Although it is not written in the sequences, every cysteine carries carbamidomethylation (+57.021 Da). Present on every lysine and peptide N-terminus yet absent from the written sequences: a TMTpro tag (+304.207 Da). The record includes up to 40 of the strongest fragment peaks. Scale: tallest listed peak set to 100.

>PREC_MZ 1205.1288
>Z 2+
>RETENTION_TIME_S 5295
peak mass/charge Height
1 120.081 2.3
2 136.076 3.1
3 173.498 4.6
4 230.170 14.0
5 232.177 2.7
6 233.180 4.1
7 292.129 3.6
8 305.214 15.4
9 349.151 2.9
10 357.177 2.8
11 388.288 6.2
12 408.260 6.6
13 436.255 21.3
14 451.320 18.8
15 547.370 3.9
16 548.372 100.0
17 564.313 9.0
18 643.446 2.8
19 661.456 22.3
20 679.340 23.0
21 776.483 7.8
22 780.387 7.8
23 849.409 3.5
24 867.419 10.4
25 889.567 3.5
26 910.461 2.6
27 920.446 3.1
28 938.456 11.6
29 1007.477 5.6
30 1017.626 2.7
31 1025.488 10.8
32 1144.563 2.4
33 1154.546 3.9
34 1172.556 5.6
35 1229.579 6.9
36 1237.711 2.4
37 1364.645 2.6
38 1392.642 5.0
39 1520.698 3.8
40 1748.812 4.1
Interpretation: MQDTSASFGYQLDLPK
Confidence: 99%
Alternative assignments: none
Modified residues: only the fixed ones
Chemical formula: C95[13C]14H171N21[15N]4O33S
Theoretical neutral mass: 2408.2543 Da
Bonds covered: 15 of 15
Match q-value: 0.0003
Taxon: Rattus norvegicus
Precursor neutral mass: 2408.243 Da
Labelled peaks: 120.081 (imm. F), 136.076 (imm. Y), 292.129 (int. YQ), 305.214 (cleaved tag), 349.151 (int. GYQ), 357.177 (int. QLD), 408.260 (a1), 436.255 (b1), 451.320 (y1), 548.372 (y2), 564.313 (b2), 643.446 (y3-18), 661.456 (y3), 679.340 (b3), 776.483 (y4), 780.387 (b4), 849.409 (b5-18), 867.419 (b5), 889.567 (y5), 910.461 (a6), 920.446 (b6-18), 938.456 (b6), 1007.477 (b7-18), 1017.626 (y6), 1025.488 (b7), 1144.563 (a8), 1154.546 (b8-18), 1172.556 (b8), 1229.579 (b9), 1237.711 (y8), 1364.645 (a10), 1392.642 (b10), 1520.698 (b11), 1748.812 (b13)

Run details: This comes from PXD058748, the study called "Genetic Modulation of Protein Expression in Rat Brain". The sample was sourced from Rattus norvegicus. Sample conditions: material: whole brain. Protease for the digest: trypsin. Peptides were fragmented with HCD and the spectra were recorded on Orbitrap Fusion.